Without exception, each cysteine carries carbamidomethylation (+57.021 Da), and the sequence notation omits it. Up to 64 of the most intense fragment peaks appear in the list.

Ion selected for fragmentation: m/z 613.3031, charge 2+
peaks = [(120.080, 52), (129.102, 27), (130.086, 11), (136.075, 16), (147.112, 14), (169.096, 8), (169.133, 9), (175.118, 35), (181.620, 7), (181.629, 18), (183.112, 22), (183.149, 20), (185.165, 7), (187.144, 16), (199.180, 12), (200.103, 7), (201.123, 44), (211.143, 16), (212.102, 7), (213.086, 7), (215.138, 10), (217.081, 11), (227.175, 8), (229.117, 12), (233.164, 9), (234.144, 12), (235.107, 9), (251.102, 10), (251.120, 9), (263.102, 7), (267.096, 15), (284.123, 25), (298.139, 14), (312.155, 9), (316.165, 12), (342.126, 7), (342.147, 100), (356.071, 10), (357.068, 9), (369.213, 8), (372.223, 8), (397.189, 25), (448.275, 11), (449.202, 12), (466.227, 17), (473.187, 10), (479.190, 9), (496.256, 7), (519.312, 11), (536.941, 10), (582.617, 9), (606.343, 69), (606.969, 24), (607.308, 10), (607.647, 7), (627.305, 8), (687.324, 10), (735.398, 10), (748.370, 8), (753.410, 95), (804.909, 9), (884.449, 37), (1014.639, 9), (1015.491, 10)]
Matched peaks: 120.080 (imm. F), 129.102 (y1-18), 130.086 (y1-17), 147.112 (y1), 183.112 (a2), 187.144 (internal-TL-28), 201.123 (internal-LS), 215.138 (internal-TL), 234.144 (y2), 235.107 (internal-FS), 342.147 (b3), 448.275 (y4), 473.187 (b4), 519.312 (y5), 606.343 (y6), 735.398 (y7-18), 753.410 (y7), 884.449 (y8), 1015.491 (y9)
Best candidate: [Gln->pyro-Glu]-QVMMFSATLSK [confident]
PTMs: cyclisation to pyroglutamate on the N-terminus; Elemental formula: C54H88N12O16S2; Calculated mass: 1224.5883 Da; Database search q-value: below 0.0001; Precursor neutral mass: 1224.592 Da

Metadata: The analysed material came from Cricetulus griseus. Digest: trypsin. Spectra from Orbitrap Eclipse, fragmentation method HCD.